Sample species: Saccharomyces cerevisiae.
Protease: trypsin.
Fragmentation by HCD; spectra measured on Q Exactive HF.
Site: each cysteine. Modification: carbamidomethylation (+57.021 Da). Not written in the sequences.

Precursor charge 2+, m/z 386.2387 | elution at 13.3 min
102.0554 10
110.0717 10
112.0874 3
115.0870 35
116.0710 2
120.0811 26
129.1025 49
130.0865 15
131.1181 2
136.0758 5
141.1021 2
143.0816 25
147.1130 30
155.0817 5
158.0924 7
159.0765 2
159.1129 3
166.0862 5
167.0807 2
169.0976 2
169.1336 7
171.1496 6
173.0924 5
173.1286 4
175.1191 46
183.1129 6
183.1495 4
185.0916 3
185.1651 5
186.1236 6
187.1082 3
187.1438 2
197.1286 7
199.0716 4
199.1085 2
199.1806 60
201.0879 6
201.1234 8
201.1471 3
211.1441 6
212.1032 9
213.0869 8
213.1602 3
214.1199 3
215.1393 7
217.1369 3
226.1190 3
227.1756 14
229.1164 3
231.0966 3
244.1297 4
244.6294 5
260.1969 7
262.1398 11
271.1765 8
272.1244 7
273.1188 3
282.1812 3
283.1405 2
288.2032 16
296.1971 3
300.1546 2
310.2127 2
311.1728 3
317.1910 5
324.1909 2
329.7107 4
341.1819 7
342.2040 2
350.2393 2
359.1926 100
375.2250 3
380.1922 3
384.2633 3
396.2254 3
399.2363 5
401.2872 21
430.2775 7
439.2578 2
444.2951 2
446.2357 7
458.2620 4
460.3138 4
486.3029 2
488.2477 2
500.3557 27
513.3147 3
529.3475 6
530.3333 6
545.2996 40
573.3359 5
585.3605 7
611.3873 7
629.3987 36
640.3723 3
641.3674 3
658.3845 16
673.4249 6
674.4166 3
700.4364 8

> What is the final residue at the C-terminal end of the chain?
R, arginine.

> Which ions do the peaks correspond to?
y1	175.1191
y2	288.2032
y3	401.2872
y4	500.3557
y5	629.3987
y6	700.4364
b2	143.0816
b3	272.1244
y1-NH3	158.0924
y2-NH3	271.1765
y3-NH3	384.2633
y5-H2O	611.3873
y6-NH3++	342.2040
a2	115.0870
a3	244.1297
internal AEV	300.1546
immonium E	102.0554
immonium R-NH3	112.0874

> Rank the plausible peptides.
{"AAEVLLR": "99%"}

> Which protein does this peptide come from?
T-complex protein 1 subunit beta (CCT2, P39076), residues 504 to 510.

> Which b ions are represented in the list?
b2 and b3.

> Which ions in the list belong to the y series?
y1, y2, y3, y4, y5 and y6.

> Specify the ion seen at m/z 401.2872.
mz=401.2872; ion=y3; description=the last 3 residues (LLR), charge 1+